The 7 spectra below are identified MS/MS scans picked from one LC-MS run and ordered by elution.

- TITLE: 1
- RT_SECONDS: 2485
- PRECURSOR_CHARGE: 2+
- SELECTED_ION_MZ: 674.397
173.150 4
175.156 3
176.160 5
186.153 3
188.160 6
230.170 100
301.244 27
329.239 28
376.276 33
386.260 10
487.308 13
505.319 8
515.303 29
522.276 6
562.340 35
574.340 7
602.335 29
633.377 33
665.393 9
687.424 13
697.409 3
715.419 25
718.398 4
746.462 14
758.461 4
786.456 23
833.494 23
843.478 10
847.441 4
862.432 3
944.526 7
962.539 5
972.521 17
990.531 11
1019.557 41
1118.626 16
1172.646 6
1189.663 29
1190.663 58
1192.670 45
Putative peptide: [TMT6plex]-VGESLAGEK[TMT6plex]
Reliability: 99%
Elemental formula: C53[13C]8H104N12[15N]2O19; Bonds covered: 8 of 8; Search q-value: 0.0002; From protein: Dihydropteridine reductase (Dhpr, Q9VSU6)
Peak labels:
376.276,y1
505.319,y2
562.340,y3
633.377,y4
746.462,y5
833.494,y6
962.539,y7
1019.557,y8
329.239,b1
386.260,b2
515.303,b3
602.335,b4
715.419,b5
786.456,b6
843.478,b7
972.521,b8
944.526,y7-H2O
697.409,b5-H2O
301.244,a1
487.308,a3
574.340,a4
687.424,a5
758.461,a6
665.393,p-H2O++
230.170,intact tag

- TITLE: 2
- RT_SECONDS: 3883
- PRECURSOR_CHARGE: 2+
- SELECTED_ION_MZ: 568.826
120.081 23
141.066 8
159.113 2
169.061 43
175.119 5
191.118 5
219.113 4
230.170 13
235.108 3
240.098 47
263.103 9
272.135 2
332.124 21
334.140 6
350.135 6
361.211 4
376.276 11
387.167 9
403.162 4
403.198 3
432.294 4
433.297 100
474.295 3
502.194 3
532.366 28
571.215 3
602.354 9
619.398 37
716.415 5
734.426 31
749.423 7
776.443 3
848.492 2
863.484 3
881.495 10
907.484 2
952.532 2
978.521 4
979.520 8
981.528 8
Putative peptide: [TMT6plex]-MLQFVNR
Reliability: 90%
Elemental formula: C48[13C]4H86N13[15N]O12S; Bonds covered: 6 of 6; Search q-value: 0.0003; From protein: Protein purity of essence (poe, Q9VLT5)
Peak labels:
175.119,y1
776.443,y6
361.211,b1
474.295,b2
602.354,b3
749.423,b4
848.492,b5
272.135,y2-NH3
120.081,imm F
230.170,intact tag

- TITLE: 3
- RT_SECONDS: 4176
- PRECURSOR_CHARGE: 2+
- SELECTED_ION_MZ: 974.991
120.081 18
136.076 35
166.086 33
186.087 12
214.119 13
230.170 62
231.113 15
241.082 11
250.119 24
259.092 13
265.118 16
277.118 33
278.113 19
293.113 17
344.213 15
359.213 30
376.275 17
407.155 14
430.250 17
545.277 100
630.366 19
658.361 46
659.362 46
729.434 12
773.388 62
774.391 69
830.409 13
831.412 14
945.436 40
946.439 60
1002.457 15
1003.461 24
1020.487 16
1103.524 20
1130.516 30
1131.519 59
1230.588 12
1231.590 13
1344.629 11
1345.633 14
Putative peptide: [TMT6plex]-NLSDFEYENTMK[TMT6plex]
Reliability: 90%
Elemental formula: C80[13C]8H135N17[15N]2O28S; Bonds covered: 3 of 11; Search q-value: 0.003; From protein: RE14391p (Sec63, Q9VS57)
Peak labels:
376.275,y1
344.213,b1
659.362,b4
120.081,imm F
136.076,imm Y
230.170,intact tag

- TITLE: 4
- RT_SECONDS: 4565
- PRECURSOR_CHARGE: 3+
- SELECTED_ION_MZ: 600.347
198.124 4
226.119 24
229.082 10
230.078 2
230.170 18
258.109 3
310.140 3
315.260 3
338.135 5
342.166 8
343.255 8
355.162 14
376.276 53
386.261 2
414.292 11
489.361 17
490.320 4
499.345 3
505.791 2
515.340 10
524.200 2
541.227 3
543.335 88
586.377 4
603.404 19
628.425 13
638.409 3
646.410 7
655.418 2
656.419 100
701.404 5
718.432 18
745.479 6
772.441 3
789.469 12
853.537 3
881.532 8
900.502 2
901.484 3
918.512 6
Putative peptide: [TMT6plex]-LAELPQEADNIK[TMT6plex]
Reliability: 99%
Elemental formula: C74[13C]8H137N17[15N]2O25; Bonds covered: 10 of 11; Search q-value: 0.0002; From protein: 5'-nucleotidase domain-containing protein 1 (Nt5a, Q961B3)
Peak labels:
376.276,y1
489.361,y2
603.404,y3
718.432,y4
789.469,y5
918.512,y6
343.255,b1
414.292,b2
543.335,b3
656.419,b4
881.532,b6
586.377,y3-NH3
701.404,y4-NH3
772.441,y5-NH3
900.502,y6-H2O
901.484,y6-NH3
638.409,b4-H2O
315.260,a1
515.340,a3
628.425,a4
853.537,a6
198.124,int PQ-CO
226.119,int PQ
230.078,int DN
258.109,int QE
355.162,int PQE
541.227,int PQEAD
230.170,intact tag

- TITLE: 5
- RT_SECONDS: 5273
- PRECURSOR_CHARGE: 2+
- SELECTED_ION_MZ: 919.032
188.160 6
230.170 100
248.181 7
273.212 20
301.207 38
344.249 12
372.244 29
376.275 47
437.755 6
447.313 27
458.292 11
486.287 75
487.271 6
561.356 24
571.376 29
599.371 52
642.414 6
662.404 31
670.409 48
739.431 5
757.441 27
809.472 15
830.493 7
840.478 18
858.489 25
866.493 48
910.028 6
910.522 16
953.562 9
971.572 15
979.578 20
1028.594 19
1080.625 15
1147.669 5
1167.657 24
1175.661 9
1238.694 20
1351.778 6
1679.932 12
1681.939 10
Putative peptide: [TMT6plex]-AANLASTLGFTNAK[TMT6plex]
Reliability: 99%
Elemental formula: C76[13C]8H139N19[15N]2O24; Bonds covered: 13 of 13; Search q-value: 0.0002; From protein: Sulfurtransferase (Tst1, Q9VG33)
Peak labels:
376.275,y1
447.313,y2
561.356,y3
662.404,y4
809.472,y5
866.493,y6
979.578,y7
1080.625,y8
1167.657,y9
1238.694,y10
1351.778,y11
301.207,b1
372.244,b2
486.287,b3
599.371,b4
670.409,b5
757.441,b6
858.489,b7
971.572,b8
1028.594,b9
1175.661,b10
739.431,b6-H2O
840.478,b7-H2O
953.562,b8-H2O
273.212,a1
344.249,a2
458.292,a3
571.376,a4
642.414,a5
830.493,a7
1147.669,a10
910.028,p-H2O++
910.522,p-NH3++
230.170,intact tag

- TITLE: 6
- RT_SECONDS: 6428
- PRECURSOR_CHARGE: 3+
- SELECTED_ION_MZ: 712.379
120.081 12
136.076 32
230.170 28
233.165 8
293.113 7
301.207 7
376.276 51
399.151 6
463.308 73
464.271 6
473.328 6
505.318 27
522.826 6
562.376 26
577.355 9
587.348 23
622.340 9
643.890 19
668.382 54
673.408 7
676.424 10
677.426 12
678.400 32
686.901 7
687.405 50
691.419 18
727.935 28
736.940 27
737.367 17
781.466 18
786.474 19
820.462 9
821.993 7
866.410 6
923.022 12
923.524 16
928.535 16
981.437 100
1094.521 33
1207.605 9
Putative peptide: [TMT6plex]-AYGTDEDIIFIYEK[TMT6plex]
Reliability: 99%
Elemental formula: C94[13C]8H153N17[15N]2O30; Bonds covered: 12 of 13; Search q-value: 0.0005
Peak labels:
376.276,y1
505.318,y2
668.382,y3
781.466,y4
928.535,y5
301.207,b1
464.271,b2
622.340,b4
737.367,b5
866.410,b6
981.437,b7
1094.521,b8
1207.605,b9
293.113,int YE
120.081,imm F
136.076,imm Y
230.170,intact tag

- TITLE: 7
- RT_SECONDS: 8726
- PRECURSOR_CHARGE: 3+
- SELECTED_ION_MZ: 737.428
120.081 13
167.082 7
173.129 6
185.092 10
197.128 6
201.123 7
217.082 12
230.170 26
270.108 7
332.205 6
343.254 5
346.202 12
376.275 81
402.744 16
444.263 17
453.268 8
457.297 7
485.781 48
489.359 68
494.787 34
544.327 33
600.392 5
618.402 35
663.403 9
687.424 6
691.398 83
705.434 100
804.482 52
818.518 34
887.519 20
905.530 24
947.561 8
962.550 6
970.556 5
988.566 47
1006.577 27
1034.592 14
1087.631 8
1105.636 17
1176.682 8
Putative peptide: [TMT6plex]-LNSFLTTVASEISELK[TMT6plex]
Reliability: 99%
Elemental formula: C94[13C]8H170N20[15N]2O31; Bonds covered: 15 of 15; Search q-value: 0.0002
Peak labels:
376.275,y1
489.359,y2
618.402,y3
705.434,y4
818.518,y5
947.561,y6
1034.592,y7
343.254,b1
457.297,b2
544.327,b3
691.398,b4
804.482,b5
905.530,b6
1006.577,b7
1105.636,b8
1176.682,b9
600.392,y3-H2O
687.424,y4-H2O
887.519,b6-H2O
988.566,b7-H2O
1087.631,b8-H2O
663.403,a4
173.129,int TV-CO
201.123,int TV
217.082,int SE
120.081,imm F
230.170,intact tag

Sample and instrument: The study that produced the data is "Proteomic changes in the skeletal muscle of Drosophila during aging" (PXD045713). The sample was sourced from Drosophila melanogaster. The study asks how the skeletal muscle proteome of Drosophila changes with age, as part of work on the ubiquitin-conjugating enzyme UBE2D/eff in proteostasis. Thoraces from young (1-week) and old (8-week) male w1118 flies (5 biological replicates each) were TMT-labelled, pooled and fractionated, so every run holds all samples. Sample details: run type: fraction series; strain: w1118; material: thorax (skeletal muscle), male; mixed conditions: age 1 week and 8 weeks; fraction: 13. Digest: trypsin. MS instrument: Orbitrap Fusion | fragmentation: HCD.